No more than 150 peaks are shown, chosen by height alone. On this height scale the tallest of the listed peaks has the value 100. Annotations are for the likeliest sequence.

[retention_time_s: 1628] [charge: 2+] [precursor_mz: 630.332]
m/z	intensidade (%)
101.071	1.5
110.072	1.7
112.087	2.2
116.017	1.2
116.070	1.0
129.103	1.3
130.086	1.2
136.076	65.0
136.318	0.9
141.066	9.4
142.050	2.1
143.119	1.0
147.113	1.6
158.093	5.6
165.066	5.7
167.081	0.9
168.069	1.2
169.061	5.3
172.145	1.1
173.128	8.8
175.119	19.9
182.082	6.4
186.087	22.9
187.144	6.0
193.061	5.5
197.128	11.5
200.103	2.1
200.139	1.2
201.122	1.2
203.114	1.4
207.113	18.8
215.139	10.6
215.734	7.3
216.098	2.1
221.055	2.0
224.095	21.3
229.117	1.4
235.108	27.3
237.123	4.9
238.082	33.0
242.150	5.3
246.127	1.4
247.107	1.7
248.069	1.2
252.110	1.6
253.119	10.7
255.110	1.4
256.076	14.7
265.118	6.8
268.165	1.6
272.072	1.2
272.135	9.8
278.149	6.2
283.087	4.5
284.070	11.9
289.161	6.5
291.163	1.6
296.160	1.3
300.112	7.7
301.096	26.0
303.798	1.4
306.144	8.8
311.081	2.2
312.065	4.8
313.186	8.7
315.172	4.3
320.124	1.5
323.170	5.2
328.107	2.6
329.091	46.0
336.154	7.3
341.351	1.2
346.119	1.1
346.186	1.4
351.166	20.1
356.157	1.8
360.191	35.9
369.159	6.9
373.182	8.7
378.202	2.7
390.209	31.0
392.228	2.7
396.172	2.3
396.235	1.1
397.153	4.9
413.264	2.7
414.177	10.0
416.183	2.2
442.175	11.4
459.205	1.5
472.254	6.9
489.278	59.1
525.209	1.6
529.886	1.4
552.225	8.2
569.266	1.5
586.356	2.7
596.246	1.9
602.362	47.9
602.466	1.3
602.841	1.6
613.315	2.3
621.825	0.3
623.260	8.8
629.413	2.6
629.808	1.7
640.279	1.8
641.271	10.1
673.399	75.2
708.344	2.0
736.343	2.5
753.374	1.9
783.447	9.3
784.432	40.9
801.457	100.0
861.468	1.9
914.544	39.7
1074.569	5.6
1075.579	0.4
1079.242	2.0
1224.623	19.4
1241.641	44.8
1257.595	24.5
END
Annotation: 801.457 [y7], 673.399 [y6], 489.278 [y4], 602.362 [y5], 329.091 [b2-NH3], 784.432 [y7-NH3], 914.544 [y8], 390.209 [y3], 186.087 [b1], 175.119 [y1], 442.175 [b3-NH3], 641.271 [b5-NH3], 272.135 [y2-NH3], 783.447 [y7-H2O], 173.128 [internal VT-CO], 313.186 [internal IQA], 373.182 [y3-NH3], 472.254 [y4-NH3], 289.161 [y2], 158.093 [a1], 1074.569 [y9], 242.150 [internal IQ], 392.228 [y7-H2O^2], 328.107 [b2-H2O], 112.087 [imm R-NH3], 216.098 [internal TN], 200.103 [internal QA], 753.374 [b6-H2O], 101.071 [imm Q], 459.205 [b3], 201.122 [internal VT], 346.119 [b2], 1075.579 [y9 13C]
Candidates, best first:
- [+57.0215]-QC[+57.0215]IQAIVTNR (moderate)

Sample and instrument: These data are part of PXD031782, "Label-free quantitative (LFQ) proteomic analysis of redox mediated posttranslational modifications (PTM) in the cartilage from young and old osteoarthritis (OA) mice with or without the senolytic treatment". The analysed material came from Mus musculus. The sample: strain: C57BL/6; material: knee joint cartilage; health: osteoarthritis (anterior cruciate ligament transection). For digestion, trypsin was used. Spectra from Q Exactive HF.